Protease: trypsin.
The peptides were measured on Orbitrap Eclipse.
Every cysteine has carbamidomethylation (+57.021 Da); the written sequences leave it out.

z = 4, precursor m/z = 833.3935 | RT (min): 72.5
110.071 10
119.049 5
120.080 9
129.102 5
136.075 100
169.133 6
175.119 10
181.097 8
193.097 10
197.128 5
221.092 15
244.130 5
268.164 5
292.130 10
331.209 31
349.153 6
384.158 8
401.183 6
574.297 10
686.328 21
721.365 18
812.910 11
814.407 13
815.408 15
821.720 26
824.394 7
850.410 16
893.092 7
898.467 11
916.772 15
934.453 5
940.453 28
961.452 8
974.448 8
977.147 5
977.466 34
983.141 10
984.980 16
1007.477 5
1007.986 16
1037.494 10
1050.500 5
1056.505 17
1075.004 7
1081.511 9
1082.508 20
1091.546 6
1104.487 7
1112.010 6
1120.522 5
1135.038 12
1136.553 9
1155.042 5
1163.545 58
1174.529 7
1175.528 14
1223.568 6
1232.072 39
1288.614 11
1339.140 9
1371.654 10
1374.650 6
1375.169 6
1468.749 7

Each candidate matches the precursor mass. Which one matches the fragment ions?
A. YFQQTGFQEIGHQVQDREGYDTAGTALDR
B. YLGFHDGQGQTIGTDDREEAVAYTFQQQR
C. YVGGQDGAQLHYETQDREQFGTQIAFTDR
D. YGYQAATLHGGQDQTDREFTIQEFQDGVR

Result: D, YGYQAATLHGGQDQTDREFTIQEFQDGVR.

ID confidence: very strong, 99%
Annotated peaks:
110.071 imm. H
120.080 imm. F
136.075 imm. Y
175.119 y1
193.097 a2
221.092 b2
244.130 internal-AAT
292.130 internal-YQ
331.209 y3
349.153 internal-GYQ
384.158 b3
574.297 y5
721.365 y6
812.910 y13++
821.720 y21+++
850.410 y7
893.092 y23+++
916.772 y24+++
940.453 y25+++
961.452 y8-NH3
983.141 y26+++
984.980 y16++
1037.494 y27+++
1056.505 y28+++
1091.546 y9
1120.522 b20++
1135.038 y19++
1155.042 y20-NH3++
1163.545 y20++
1223.568 y21-NH3++
1232.072 y21++
1288.614 y22++
1339.140 y23++
1374.650 y24++